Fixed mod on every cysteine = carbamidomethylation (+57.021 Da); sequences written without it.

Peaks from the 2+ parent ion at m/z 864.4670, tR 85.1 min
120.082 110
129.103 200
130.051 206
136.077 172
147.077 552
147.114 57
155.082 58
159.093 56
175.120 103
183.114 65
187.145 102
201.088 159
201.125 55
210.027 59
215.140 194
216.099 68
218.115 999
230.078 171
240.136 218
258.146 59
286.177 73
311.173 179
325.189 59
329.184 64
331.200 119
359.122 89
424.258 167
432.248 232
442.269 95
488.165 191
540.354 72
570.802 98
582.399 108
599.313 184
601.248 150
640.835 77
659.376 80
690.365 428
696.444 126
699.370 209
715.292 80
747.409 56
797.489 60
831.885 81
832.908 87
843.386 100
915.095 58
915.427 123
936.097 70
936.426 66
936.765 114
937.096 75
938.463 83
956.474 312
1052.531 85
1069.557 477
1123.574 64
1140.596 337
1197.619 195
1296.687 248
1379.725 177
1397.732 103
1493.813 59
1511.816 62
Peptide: NDEELNKLLAGVTIAQ
P(correct): 99%
Lower-ranked matches: none found
Modifications: none
Formula: C74H126N20O27
Precursor mass error: +5.4 ppm
Matched intensity: 72%
Bond coverage: 14 of 15
Termini: one end was not made by the enzyme
Annotation: 147.077 y_1, 218.115 y_2, 331.200 y_3, 432.248 y_4, 659.376 y_7, 230.078 b_2, 359.122 b_3, 488.165 b_4, 601.248 b_5, 715.292 b_6, 843.386 b_7, 956.474 b_8, 1069.557 b_9, 1140.596 b_10, 570.802 b_10++, 1197.619 b_11, 599.313 b_11++, 1296.687 b_12, 1397.732 b_13, 699.370 b_13++, 130.051 y_1-NH3, 201.088 y_2-NH3, 938.463 b_8-H2O, 1052.531 b_9-NH3, 1123.574 b_10-NH3, 1379.725 b_13-H2O, 690.365 b_13-H2O++, 183.114 int. VT-H2O, 187.145 int. TI-CO, 201.125 int. VT, 215.140 int. TI, 240.136 int. GVT-H2O, 258.146 int. GVT, 286.177 int. TIA, 329.184 int. AGVT

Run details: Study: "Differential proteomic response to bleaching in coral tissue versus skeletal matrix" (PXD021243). Enzymatic digestion was performed using trypsin. Mass spectrometer Q Exactive, fragmentation HCD.